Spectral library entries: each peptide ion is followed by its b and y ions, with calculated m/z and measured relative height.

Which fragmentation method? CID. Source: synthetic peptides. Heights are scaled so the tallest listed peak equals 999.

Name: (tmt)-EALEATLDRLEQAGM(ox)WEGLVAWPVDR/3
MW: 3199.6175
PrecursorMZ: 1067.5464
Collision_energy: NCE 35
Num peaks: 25
486.267 500 y4
543.334 166 b3
672.377 666 b4
735.904 500 b11^2
743.414 500 b5
835.452 166 b13^2
842.452 333 y7
844.461 166 b6
863.962 166 b14^2
937.480 166 b15^2
955.536 166 y8
1012.557 666 y9
1030.520 333 b16^2
1072.572 500 b8
1095.041 500 b17^2
1123.552 166 b18^2
1180.094 500 b19^2
1229.613 666 y21^2
1265.146 666 b21^2
1327.679 166 y11
1329.653 166 y23^2
1358.186 666 b22^2
1421.713 333 y25^2
1456.247 166 b24^2
1513.760 999 b25^2

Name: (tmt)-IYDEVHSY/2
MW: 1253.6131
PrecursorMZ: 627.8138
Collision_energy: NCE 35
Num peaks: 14
269.113 40 y2
343.254 20 b1
406.172 180 y3
493.761 969 b6^2
505.241 120 y4
506.318 30 b2
537.277 999 b7^2
621.345 180 b3
634.283 30 y5
749.310 20 y6
750.387 410 b4
849.456 899 b5
912.373 20 y7
986.514 80 b6

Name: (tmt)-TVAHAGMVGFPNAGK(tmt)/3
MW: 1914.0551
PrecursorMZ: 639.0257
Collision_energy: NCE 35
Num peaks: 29
319.695 40 b4^2
355.213 30 b5^2
358.219 140 y5^2
376.276 20 y1
383.724 190 b6^2
431.753 50 y6^2
433.297 130 y2
449.244 270 b7^2
498.779 330 b8^2
501.323 50 b3
504.334 80 y3
509.798 20 y8^2
527.289 629 b9^2
600.823 999 b10^2
618.377 80 y4
706.371 60 b12^2
707.877 20 y12^2
709.419 20 b5
715.430 879 y5
741.890 120 b13^2
743.395 40 y13^2
770.401 20 b14^2
862.498 60 y6
897.481 20 b7
919.520 220 y7
996.550 20 b8
1018.588 30 y8
1053.571 20 b9
1200.640 80 b10

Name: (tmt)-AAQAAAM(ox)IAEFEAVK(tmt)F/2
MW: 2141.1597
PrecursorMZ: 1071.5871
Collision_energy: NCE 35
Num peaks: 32
301.207 37 b1
372.244 175 b2
500.303 537 b3
523.344 749 y2
571.340 587 b4
622.413 287 y3
641.866 37 y9^2
642.377 799 b5
693.450 587 y4
713.414 812 b6
821.939 25 y13^2
822.492 312 y5
860.450 400 b7
885.969 12 y14^2
969.561 599 y6
973.534 425 b8
989.048 999 b15^2
1044.571 250 b9
1098.603 500 y7
1169.640 974 y8
1173.614 337 b10
1282.724 549 y9
1320.682 150 b11
1429.760 175 y10
1449.724 262 b12
1500.797 237 y11
1520.762 162 b13
1571.834 200 y12
1619.830 287 b14
1642.871 150 y13
1770.930 62 y14
1841.967 62 y15

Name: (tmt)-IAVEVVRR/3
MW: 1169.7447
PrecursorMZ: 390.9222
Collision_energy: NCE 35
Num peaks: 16
175.119 300 y1
215.648 40 y3^2
265.182 999 y4^2
329.703 60 y5^2
331.220 70 y2
343.254 60 b1
379.238 20 y6^2
414.291 400 b2
430.288 110 y3
498.824 360 b7^2
513.360 330 b3
529.357 60 y4
642.402 539 b4
658.399 20 y5
741.471 70 b5
840.539 40 b6

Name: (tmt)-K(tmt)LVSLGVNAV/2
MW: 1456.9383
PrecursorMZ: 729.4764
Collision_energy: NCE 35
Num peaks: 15
303.166 10 y3
500.352 140 b5^2
528.863 440 b6^2
572.340 20 y6
578.397 589 b7^2
587.428 60 b1
635.418 919 b8^2
659.372 30 y7
670.937 999 b9^2
700.512 50 b2
799.581 150 b3
886.613 70 b4
999.697 80 b5
1056.718 60 b6
1155.786 130 b7

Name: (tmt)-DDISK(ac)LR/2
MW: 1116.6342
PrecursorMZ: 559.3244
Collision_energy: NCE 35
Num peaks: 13
175.119 130 y1
273.174 60 y4^2
288.203 20 y2
345.197 260 b1
458.309 40 y3
460.224 999 b2
545.341 190 y4
573.308 210 b3
658.425 919 y5
660.340 240 b4
773.452 320 y6
830.446 440 b5
943.530 290 b6